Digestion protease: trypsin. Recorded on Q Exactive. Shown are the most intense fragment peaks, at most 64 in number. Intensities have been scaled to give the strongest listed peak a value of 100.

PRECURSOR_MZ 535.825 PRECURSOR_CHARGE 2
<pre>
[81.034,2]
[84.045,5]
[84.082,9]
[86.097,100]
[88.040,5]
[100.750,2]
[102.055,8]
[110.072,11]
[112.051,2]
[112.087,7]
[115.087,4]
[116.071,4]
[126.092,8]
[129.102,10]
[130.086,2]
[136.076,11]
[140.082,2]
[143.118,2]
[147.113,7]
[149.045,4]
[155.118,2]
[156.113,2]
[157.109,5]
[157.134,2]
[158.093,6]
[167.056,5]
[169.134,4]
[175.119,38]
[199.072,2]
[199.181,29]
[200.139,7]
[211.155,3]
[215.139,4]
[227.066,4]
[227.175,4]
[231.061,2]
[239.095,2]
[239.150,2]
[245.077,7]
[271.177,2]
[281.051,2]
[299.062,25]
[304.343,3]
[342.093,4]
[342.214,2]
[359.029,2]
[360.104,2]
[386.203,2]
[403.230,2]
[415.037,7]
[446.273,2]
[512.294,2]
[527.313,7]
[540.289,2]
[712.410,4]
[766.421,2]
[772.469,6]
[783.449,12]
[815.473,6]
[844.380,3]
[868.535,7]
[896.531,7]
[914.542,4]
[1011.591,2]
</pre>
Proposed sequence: RVQQLSAIR - 0.99
Modified residues: none
Calculated mass: 1069.6356 Da
Share of listed intensity explained: 49%
Observed mass: 1069.635 Da
Order not shown by the fragments: none
Fragment annotation:
- 84.045: imm Q-NH3
- 86.097: imm L/I
- 112.087: imm R-NH3
- 157.109: y1-H2O
- 158.093: y1-NH3
- 175.119: y1
- 239.150: b2-NH3
- 271.177: y2-NH3
- 342.214: y3-NH3
- 446.273: y4
- 512.294: b4
- 527.313: p-NH3 2+
- 712.410: b6
- 766.421: b7-NH3
- 783.449: b7
- 815.473: y7
- 868.535: a8
- 896.531: b8
- 914.542: y8